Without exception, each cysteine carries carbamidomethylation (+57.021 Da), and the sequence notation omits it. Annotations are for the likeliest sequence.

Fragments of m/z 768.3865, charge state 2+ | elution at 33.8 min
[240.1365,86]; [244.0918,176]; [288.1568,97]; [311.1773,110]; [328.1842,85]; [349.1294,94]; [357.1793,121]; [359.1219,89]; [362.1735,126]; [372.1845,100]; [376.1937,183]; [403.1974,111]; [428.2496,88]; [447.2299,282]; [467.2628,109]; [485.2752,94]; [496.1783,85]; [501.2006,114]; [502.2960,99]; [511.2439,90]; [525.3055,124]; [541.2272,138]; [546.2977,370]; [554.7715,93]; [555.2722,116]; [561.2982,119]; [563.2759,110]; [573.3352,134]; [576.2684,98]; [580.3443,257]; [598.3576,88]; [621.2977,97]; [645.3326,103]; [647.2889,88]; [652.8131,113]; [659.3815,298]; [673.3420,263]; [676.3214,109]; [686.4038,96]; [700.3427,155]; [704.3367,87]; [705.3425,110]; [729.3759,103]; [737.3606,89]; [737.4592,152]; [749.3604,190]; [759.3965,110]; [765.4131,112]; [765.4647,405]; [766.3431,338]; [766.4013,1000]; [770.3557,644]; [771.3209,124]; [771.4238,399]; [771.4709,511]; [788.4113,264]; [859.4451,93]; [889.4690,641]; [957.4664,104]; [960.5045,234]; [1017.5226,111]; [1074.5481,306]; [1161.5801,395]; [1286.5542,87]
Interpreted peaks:
y3	376.1937
y4	447.2299
y5	546.2977
y6	659.3815
y8	889.4690
y9	960.5045
y10	1074.5481
y11	1161.5801
b7	647.2889
b3-H2O	244.0918
b4-H2O	357.1793
int(VASN)	372.1845
Matches:
  SSSLSNATEIVASNR (confidence 0.99)
Chemical formula: C61H106N20O26; Theoretical neutral mass: 1534.7587 Da; Explained intensity: 27%; Backbone bonds with an ion: 8 of 14; Order not shown by the fragments: S1-L4, T8-E9, S13-R15

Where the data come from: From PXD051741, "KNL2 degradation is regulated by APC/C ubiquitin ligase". The sample material stems from Arabidopsis thaliana. Conditions of this sample: extract: IgG bead affinity purification, in-gel tryptic digest. The proteins were cleaved with trypsin. Acquisition instrument: maXis.